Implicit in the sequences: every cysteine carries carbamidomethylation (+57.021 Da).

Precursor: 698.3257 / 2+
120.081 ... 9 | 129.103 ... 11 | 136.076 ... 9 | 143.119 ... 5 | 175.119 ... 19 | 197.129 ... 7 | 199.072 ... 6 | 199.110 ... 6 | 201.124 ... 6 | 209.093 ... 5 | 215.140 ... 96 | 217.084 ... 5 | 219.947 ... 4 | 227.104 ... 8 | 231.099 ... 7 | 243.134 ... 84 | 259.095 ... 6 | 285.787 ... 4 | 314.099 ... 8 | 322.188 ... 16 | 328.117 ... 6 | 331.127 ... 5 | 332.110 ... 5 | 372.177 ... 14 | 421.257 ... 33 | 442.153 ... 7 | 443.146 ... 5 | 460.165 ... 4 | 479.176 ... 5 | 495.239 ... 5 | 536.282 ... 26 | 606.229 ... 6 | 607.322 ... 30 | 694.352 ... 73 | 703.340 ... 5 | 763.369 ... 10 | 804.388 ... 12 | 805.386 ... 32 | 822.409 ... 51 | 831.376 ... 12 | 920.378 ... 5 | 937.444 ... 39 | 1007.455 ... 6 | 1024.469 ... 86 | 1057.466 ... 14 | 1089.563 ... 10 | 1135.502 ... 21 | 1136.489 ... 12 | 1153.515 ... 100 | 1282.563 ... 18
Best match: LEESDQSADVFR
Conf.: firm, 99%
Mods: none; Elemental formula: C58H90N16O24; Precursor error: +3.9 ppm; Intensity explained: 81%; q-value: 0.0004; Protein's organism: Danio rerio; Measured neutral mass: 1394.637 Da
Peak annotations: imm F (120.081); y1+ (175.119); internal ES-H2O (199.072); a2+ (215.140); internal ES (217.084); b2+ (243.134); internal ESD-H2O (314.099); y2+ (322.188); internal SDQ (331.127); internal ESD (332.110); b3+ (372.177); y3+ (421.257); internal ESDQ (460.165); y4+ (536.282); y5+ (607.322); y6+ (694.352); y7-NH3+ (805.386); y7+ (822.409); y8+ (937.444); y9+ (1024.469); y10-H2O+ (1135.502); y10-NH3+ (1136.489); y10+ (1153.515); y11+ (1282.563)

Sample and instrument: The specimen is from Danio rerio. The sample: material: gut; genotype: wild type. Digested with trypsin. The instrument was Orbitrap Exploris 480, and the fragmentation method was HCD.